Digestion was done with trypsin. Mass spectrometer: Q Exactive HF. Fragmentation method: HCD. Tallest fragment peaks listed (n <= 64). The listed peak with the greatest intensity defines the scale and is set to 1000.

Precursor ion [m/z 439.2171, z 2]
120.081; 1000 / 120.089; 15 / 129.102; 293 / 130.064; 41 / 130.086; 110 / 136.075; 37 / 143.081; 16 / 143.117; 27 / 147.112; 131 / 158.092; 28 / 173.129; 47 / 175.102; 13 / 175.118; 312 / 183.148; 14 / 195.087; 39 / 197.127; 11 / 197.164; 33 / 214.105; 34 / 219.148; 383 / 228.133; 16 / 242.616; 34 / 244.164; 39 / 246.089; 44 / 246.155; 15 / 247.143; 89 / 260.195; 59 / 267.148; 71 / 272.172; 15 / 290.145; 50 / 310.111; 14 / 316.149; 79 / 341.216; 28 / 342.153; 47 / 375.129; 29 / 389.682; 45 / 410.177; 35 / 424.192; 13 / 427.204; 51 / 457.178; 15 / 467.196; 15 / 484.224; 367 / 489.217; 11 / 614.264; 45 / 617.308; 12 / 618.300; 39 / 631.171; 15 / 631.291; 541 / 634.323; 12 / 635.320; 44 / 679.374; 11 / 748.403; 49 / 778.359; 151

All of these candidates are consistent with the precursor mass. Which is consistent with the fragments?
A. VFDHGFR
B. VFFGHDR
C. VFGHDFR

B, that is, VFFGHDR. b and y ion matches: 6 for A, 10 for B and 6 for C.

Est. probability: 99%
Interpreted peaks: 175.118: y1+; 290.145: y2+; 427.204: y3+; 484.224: y4+; 242.616: y4++; 631.291: y5+; 316.149: y5++; 778.359: y6+; 389.682: y6++; 247.143: b2+; 158.092: y1-NH3+; 410.177: y3-NH3+; 467.196: y4-NH3+; 614.264: y5-NH3+; 219.148: a2+; 195.087: internal GH; 310.111: internal GHD; 342.153: internal FGH; 457.178: internal FGHD; 120.081: F immonium